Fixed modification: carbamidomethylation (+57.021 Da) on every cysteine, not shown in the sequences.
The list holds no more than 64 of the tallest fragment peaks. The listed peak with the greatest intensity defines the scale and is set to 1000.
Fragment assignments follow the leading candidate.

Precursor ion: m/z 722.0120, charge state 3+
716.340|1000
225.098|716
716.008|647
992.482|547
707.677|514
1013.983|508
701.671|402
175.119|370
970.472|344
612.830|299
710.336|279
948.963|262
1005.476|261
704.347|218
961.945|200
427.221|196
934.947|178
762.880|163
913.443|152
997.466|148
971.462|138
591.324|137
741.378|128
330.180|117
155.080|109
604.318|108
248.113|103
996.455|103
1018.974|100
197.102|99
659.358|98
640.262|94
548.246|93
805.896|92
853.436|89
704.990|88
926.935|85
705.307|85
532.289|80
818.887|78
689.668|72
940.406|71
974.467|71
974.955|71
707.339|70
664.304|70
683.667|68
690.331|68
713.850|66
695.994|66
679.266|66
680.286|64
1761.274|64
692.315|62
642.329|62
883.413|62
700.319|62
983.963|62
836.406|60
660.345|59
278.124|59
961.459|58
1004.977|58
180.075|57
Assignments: 175.12 y1, 659.36 y6, 330.18 y6^2, 853.44 y8, 427.22 y8^2, 612.83 y11^2, 762.88 y14^2, 934.95 y17^2, 970.47 y18^2, 1013.98 y19^2, 225.10 b2, 640.26 b6, 642.33 y6-NH3, 836.41 y8-NH3, 604.32 y11-NH3^2, 818.89 y15-NH3^2, 961.46 y18-H2O^2, 961.95 y18-NH3^2, 1004.98 y19-H2O^2, 1005.48 y19-NH3^2, 278.12 b3-H2O, 197.10 a2, 716.01 precursor-H2O^3, 716.34 precursor-NH3^3, 155.08 internal PG
Best candidate: HSASQEGQDTIR[Deamidated]GHPGSSRR
Conf.: 35%
Observed mass: 2163.014 Da

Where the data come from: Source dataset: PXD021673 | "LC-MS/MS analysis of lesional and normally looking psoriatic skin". This one is from Homo sapiens. Proteins were digested with trypsin. Precursors were fragmented using HCD; instrument: Q Exactive.